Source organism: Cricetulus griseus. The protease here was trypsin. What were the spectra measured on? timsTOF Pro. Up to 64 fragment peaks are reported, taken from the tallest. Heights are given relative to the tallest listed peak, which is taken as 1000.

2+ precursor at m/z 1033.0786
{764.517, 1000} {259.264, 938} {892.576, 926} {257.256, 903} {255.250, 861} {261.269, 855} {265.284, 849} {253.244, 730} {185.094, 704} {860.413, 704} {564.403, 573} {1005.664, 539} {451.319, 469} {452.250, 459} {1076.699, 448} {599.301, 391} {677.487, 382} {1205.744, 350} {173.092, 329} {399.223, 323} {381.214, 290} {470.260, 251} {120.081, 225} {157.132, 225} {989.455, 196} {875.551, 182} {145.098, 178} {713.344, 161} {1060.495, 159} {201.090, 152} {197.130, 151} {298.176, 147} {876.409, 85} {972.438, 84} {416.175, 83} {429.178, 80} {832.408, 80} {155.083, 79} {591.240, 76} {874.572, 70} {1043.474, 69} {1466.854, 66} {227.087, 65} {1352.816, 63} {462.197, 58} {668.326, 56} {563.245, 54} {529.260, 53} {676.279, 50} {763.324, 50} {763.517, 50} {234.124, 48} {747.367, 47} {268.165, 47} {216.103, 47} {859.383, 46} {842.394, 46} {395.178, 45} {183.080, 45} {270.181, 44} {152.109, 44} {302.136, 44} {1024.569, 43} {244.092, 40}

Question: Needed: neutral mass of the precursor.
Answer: First m/z − 1.00728, then × 2: 2064.143 Da.

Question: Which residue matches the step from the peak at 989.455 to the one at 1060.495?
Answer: Gap of 71.040 observed, consistent with residue mass 71.037 for alanine (A).

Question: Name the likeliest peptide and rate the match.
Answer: [+42.0106]-AALTAENFEALQSLLK[+304.2071]
Confidence: 99%

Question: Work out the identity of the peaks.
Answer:
120.08,F immonium
145.10,internal TA-CO
155.08,internal TA-H2O
173.09,internal TA
185.09,b2
244.09,internal EN
270.18,a3
298.18,b3
302.14,internal TAE
381.21,b4-H2O
399.22,b4
416.18,internal TAEN
451.32,y1
452.25,b5-H2O
462.20,internal AENF
470.26,b5
564.40,y2
599.30,b6
677.49,y3
713.34,b7
764.52,y4
860.41,b8
874.57,y5-H2O
875.55,y5-NH3
892.58,y5
972.44,b9-NH3
989.46,b9
1005.66,y6
1024.57,precursor-NH3^2+
1043.47,b10-NH3
1060.50,b10
1076.70,y7
1205.74,y8
1352.82,y9
1466.85,y10

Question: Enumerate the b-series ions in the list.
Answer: b2, b3, b4, b5, b6, b7, b8, b9 and b10.